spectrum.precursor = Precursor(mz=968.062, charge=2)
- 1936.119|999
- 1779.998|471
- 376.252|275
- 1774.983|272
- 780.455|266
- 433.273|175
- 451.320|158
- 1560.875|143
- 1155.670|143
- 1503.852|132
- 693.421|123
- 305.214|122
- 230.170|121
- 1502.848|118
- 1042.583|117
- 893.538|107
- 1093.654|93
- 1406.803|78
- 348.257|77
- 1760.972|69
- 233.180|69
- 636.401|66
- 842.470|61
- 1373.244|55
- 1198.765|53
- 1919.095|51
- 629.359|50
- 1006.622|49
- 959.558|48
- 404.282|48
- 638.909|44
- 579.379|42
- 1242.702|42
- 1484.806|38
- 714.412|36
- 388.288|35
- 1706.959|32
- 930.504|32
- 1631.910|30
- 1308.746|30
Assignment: (+304.21)-AGPPSQSLISGGQK(+304.21) [99%]
Elemental formula: C72[13C]14H145N19[15N]4O26
Share of listed intensity explained: 46%
Cleavages seen: 12 of 13
Order not shown by the fragments: none
Interpreted peaks: 305.214 cleaved tag, 348.257 a1+, 376.252 b1+, 433.273 b2+, 451.320 y1+, 579.379 y2+, 636.401 y3+, 693.421 y4+, 714.412 b5+, 780.455 y5+, 842.470 b6+, 893.538 y6+, 1006.622 y7+, 1042.583 b8+, 1093.654 y8+, 1155.670 b9+, 1242.702 b10+, 1308.746 y10+, 1484.806 b13+, 1502.848 y12+, 1503.852 y12+ iso1

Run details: Sample origin: Python bivittatus. Sample details: material: heart ventricle tissue; mixed: pooled feeding timepoints (TMT multiplex). The protease here was trypsin. MS used: Q Exactive HF-X. The software merged each recognised isotope cluster into one peak at charge 1.